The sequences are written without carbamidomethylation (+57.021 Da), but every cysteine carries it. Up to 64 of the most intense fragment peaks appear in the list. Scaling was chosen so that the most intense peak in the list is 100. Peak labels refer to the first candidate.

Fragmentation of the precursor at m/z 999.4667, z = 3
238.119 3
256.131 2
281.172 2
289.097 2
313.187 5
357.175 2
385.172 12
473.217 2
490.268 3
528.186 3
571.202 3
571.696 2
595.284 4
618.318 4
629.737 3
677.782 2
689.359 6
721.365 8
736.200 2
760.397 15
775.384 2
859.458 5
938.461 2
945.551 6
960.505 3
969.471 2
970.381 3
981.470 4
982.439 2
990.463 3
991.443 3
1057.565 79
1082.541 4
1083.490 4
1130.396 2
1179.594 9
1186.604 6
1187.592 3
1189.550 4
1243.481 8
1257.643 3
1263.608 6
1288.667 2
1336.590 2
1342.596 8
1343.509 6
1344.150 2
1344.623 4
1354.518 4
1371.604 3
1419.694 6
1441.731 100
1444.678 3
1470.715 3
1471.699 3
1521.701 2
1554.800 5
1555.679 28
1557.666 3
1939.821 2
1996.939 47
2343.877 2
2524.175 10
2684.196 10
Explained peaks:
238.119  int(PSA-H2O)
256.131  int(PSA)
289.097  int(QC)
313.187  b3
385.172  int(PSAE)
473.217  b4
618.318  y5
689.359  y6
721.365  y14++
760.397  y7
859.458  y8
960.505  y9
1057.565  y10
1186.604  y11
1257.643  y12
1342.596  y25++
1343.509  b12
1441.731  y14
1554.800  y15
1555.679  b14
1939.821  b18
2524.175  y24
2684.196  y25
Candidates, best first:
- LAQCSDEEDASHVIPSAEPTVAANSELR 90%
Elemental formula: C123H198N36O49S | Calculated monoisotopic mass: 2995.3829 Da | Precursor mass error: -1.5 ppm | Backbone bonds with an ion: 13 of 27 | Precursor neutral mass: 2995.378 Da | Order not fixed by the main ion series: L1-Q3, S5-H12, P15-S16, N24-R28

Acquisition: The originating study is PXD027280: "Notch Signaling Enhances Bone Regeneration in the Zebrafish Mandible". Derived from Danio rerio. The sample: material: regenerating mandible tissue. Proteins were digested with trypsin. These spectra were measured on Q Exactive HF. The peak lists were processed by MaxQuant, which moves fragments of known charge to their 1+ m/z.